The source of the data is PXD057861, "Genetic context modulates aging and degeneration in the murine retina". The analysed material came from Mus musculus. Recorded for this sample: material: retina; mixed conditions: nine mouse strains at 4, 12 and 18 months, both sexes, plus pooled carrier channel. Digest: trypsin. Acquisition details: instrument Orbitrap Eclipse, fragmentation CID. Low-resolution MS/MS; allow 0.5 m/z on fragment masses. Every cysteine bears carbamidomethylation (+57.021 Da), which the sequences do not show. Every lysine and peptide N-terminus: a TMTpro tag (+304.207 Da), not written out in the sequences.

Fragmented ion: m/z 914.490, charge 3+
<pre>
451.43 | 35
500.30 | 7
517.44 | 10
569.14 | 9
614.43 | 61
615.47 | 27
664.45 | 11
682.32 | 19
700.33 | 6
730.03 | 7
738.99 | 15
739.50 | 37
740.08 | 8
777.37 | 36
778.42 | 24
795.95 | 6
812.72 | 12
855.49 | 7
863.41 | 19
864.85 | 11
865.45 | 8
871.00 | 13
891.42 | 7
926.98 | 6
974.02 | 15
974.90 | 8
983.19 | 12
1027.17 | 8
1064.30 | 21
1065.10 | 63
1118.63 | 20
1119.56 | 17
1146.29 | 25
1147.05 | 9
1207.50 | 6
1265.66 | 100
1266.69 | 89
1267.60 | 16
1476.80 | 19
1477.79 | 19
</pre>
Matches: {"VLFEDPLFPATDDSLYYK": "99%"}
Calculated mass: 2740.4497 Da; Share of listed intensity explained: 68%; Cleavages seen: 8 of 17; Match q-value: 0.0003; Precursor neutral mass: 2740.448 Da
What each peak is:
<pre>
451.43 | 35 "y1"
500.30 | 7 "unknown"
517.44 | 10 "b2"
569.14 | 9 "unknown"
614.43 | 61 "y2"
615.47 | 27 "y2 13C"
664.45 | 11 "b3"
682.32 | 19 "b9^2+ or y9-NH3^2+"
700.33 | 6 "unknown"
730.03 | 7 "y10-H2O^2+"
738.99 | 15 "y10^2+"
739.50 | 37 "unknown"
740.08 | 8 "unknown"
777.37 | 36 "y3"
778.42 | 24 "y3 13C"
795.95 | 6 "unknown"
812.72 | 12 "y11^2+"
855.49 | 7 "unknown"
863.41 | 19 "unknown"
864.85 | 11 "unknown"
865.45 | 8 "unknown"
871.00 | 13 "unknown"
891.42 | 7 "unknown"
926.98 | 6 "unknown"
974.02 | 15 "b15-H2O^2+"
974.90 | 8 "unknown"
983.19 | 12 "b15^2+"
1027.17 | 8 "unknown"
1064.30 | 21 "unknown"
1065.10 | 63 "unknown"
1118.63 | 20 "b7"
1119.56 | 17 "b7 13C"
1146.29 | 25 "b17^2+"
1147.05 | 9 "unknown"
1207.50 | 6 "y7"
1265.66 | 100 "b8"
1266.69 | 89 "b8 13C"
1267.60 | 16 "unknown"
1476.80 | 19 "y10"
1477.79 | 19 "y10 13C"
</pre>